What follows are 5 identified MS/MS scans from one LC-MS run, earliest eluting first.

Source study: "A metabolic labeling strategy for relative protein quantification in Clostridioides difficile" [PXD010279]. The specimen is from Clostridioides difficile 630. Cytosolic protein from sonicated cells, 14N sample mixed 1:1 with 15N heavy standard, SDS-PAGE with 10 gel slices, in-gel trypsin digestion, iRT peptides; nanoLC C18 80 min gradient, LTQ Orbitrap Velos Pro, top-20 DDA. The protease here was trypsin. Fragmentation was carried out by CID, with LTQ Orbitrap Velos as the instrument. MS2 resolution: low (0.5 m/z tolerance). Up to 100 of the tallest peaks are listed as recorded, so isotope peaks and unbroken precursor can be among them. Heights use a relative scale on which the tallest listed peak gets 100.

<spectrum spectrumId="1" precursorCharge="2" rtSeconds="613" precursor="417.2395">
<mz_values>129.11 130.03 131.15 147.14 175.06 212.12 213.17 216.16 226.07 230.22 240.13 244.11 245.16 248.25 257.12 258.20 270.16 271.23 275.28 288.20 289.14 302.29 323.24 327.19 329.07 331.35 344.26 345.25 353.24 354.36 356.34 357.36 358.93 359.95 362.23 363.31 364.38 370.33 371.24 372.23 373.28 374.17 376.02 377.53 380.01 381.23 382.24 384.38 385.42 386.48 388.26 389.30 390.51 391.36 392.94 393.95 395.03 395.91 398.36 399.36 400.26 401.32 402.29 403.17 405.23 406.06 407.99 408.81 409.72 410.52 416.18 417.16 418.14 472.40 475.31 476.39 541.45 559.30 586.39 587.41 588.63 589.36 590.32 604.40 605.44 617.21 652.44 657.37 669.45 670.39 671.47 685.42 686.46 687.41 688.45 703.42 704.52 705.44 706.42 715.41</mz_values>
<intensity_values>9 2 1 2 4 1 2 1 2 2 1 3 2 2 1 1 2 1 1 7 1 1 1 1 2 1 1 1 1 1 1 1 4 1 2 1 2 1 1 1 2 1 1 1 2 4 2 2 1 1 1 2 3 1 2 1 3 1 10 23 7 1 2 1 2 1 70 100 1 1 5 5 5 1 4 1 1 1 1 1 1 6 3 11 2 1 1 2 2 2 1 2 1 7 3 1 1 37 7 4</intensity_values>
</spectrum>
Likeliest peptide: KTELSQK (99%)
Modifications: none
Molecular formula: C35H64N10O13
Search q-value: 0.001
Observed mass: 832.464 Da
Order taken from the database: L4-Q6
Ion assignments: y1-H2O at 129.11 | y1 at 147.14 | p-H2O(2+) at 407.99 | y4 at 475.31 | y4+i at 476.39 | y5 at 604.40 | y5+i at 605.44 | b6-H2O at 669.45 | y6 at 705.44 | y6+i at 706.42

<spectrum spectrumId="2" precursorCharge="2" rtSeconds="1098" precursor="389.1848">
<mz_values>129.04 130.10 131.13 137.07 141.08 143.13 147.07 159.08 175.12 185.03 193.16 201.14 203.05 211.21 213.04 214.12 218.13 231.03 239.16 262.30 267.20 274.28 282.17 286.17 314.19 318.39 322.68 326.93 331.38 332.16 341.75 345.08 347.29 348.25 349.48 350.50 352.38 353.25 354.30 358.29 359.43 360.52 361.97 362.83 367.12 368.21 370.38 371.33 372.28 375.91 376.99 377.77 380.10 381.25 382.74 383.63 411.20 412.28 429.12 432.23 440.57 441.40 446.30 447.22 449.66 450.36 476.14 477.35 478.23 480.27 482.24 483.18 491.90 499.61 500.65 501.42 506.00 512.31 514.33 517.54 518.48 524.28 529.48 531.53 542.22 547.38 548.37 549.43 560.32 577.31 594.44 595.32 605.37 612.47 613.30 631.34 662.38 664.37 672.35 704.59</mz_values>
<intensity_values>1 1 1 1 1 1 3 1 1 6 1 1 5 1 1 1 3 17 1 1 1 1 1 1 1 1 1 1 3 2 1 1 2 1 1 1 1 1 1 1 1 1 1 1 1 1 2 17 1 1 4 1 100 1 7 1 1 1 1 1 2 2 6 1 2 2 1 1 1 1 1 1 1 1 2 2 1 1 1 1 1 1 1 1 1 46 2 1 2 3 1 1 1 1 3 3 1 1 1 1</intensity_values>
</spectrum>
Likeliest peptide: DDTDLAK (99%)
Modifications: none
Molecular formula: C31H52N8O15
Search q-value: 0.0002
Observed mass: 776.355 Da
Order taken from the database: none
Ion assignments: y1 at 147.07 | a2 at 203.05 | y2 at 218.13 | b2 at 231.03 | y3 at 331.38 | p-H2O(2+) at 380.10 | y4 at 446.30 | y5 at 547.38 | y5+i at 548.37 | b5 at 560.32 | b6-H2O at 613.30 | b6 at 631.34

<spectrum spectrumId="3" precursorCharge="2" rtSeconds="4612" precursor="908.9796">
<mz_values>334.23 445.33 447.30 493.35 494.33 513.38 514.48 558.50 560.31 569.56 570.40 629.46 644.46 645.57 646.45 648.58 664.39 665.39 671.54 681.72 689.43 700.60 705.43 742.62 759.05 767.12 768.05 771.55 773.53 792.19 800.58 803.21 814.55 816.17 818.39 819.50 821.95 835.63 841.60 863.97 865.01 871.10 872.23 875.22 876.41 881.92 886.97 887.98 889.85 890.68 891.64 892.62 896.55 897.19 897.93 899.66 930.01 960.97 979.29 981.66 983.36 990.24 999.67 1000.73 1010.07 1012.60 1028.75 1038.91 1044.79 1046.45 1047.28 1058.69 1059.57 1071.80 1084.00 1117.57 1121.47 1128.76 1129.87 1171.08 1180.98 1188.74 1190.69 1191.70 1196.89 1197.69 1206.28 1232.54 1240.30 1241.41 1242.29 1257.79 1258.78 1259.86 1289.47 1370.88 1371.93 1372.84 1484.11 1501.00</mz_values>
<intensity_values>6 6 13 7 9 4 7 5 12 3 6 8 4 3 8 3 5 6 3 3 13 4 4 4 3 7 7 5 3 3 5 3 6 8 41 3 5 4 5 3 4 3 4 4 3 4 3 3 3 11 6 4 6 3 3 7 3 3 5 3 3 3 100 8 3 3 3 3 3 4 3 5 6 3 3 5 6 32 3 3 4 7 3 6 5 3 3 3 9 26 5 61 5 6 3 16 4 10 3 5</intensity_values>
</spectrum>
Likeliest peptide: DAFLIEEPMAAAIGAGLK (99%)
Modifications: none
Molecular formula: C82H133N19O25S
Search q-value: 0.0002
Observed mass: 1815.945 Da
Order taken from the database: D1-F3, P8-M9, G14-K18
Ion assignments: b3 at 334.23 | y5 at 445.33 | b4 at 447.30 | y6 at 558.50 | b5 at 560.31 | y7 at 629.46 | b6-H2O at 671.54 | b6 at 689.43 | y8 at 700.60 | y9 at 771.55 | b7-H2O at 800.58 | b7 at 818.39 | b7+i at 819.50 | y11 at 999.67 | y11+i at 1000.73 | b9 at 1046.45 | b9+i at 1047.28 | b10 at 1117.57 | y12 at 1128.76 | y12+i at 1129.87 | b11 at 1188.74 | y13 at 1257.79 | y13+i at 1258.78 | y14 at 1370.88 | y14+i at 1371.93 | b13 at 1372.84

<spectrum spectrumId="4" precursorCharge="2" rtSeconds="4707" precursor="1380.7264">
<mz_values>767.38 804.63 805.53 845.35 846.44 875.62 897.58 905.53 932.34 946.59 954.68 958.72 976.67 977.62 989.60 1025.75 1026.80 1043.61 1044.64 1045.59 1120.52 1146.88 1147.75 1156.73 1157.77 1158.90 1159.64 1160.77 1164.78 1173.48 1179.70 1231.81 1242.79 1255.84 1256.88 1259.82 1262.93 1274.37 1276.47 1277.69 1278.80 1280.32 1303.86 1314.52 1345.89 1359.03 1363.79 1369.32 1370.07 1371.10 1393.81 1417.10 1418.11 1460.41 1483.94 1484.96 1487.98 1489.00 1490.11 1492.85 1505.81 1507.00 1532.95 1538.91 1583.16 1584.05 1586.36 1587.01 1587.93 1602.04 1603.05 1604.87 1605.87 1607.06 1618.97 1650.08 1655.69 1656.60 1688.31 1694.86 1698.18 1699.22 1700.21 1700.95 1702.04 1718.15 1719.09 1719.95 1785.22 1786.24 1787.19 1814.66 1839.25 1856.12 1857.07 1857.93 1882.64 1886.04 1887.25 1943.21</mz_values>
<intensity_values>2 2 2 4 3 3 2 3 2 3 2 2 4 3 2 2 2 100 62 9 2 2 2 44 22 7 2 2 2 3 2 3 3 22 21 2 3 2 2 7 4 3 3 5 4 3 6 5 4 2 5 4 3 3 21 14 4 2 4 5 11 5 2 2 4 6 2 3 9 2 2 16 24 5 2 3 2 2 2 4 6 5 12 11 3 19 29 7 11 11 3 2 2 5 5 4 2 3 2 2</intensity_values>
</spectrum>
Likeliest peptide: ISLEEFWASDVDIVIPAALENSITK (99%)
Modifications: none
Molecular formula: C126H198N28O41
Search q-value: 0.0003
Observed mass: 2759.438 Da
Order taken from the database: I1-E4, E5-W7, S9-V11, D12-I13, L19-K25
Ion assignments: y7 at 804.63 | y8 at 875.62 | b7 at 905.53 | y9 at 946.59 | b8 at 976.67 | y10 at 1043.61 | y10+i at 1044.64 | y11 at 1156.73 | y11+i at 1157.77 | y21(2+) at 1159.64 | y12 at 1255.84 | y12+i at 1256.88 | b11-H2O at 1259.82 | b11 at 1277.69 | b11+i at 1278.80 | y14 at 1483.94 | y14+i at 1484.96 | b13 at 1505.81 | b13+i at 1507.00 | b14 at 1604.87 | b15-NH3 at 1700.95 | b15-NH3+i at 1702.04 | b15 at 1718.15 | y17 at 1785.22 | y17+i at 1786.24 | y18 at 1856.12 | y18+i at 1857.07 | b17 at 1886.04

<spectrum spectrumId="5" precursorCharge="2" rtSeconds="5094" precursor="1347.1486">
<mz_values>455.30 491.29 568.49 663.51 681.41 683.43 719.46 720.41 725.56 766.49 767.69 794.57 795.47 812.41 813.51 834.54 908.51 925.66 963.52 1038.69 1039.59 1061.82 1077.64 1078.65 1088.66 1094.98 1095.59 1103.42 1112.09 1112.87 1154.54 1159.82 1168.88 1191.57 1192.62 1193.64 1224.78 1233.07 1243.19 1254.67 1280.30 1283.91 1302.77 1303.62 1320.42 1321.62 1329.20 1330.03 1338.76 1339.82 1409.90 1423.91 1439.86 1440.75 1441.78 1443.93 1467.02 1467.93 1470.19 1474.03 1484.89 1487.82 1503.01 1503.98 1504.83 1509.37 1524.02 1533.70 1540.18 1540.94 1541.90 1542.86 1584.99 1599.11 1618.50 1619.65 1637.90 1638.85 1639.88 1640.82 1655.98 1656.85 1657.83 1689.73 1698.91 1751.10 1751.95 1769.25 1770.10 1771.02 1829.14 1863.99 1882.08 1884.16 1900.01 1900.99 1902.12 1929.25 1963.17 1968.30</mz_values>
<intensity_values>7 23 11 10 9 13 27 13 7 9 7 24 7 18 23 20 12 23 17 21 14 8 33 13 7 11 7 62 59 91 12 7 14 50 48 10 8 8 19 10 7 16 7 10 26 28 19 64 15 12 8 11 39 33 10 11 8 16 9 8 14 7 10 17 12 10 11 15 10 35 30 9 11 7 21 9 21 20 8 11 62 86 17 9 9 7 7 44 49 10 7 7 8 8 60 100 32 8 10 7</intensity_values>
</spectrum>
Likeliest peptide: ELDIPLIMIDTTFNNEDEVTQSR (99%)
Modifications: none
Molecular formula: C115H185N29O43S
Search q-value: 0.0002
Observed mass: 2692.283 Da
Order taken from the database: E1-D3, E18-V19, T20-R23
Ion assignments: y4 at 491.29 | b5 at 568.49 | b6-H2O at 663.51 | b6 at 681.41 | y6 at 719.46 | y6+i at 720.41 | a7 at 766.49 | b7 at 794.57 | b7+i at 795.47 | y7 at 834.54 | b8 at 925.66 | y8 at 963.52 | b9 at 1038.69 | b9+i at 1039.59 | y9 at 1077.64 | y9+i at 1078.65 | y19(2+) at 1112.09 | y20-H2O(2+) at 1159.82 | y20(2+) at 1168.88 | y10 at 1191.57 | b11 at 1254.67 | y11-NH3 at 1321.62 | y11 at 1338.76 | y11+i at 1339.82 | y12 at 1439.86 | y12+i at 1440.75 | b13-H2O at 1484.89 | b13 at 1503.01 | y13 at 1540.94 | y13+i at 1541.90 | b14-H2O at 1599.11 | y14-H2O at 1637.90 | y14-H2O+i at 1638.85 | y14 at 1655.98 | y15-H2O at 1751.10 | y15 at 1769.25 | y15+i at 1770.10 | y16 at 1900.01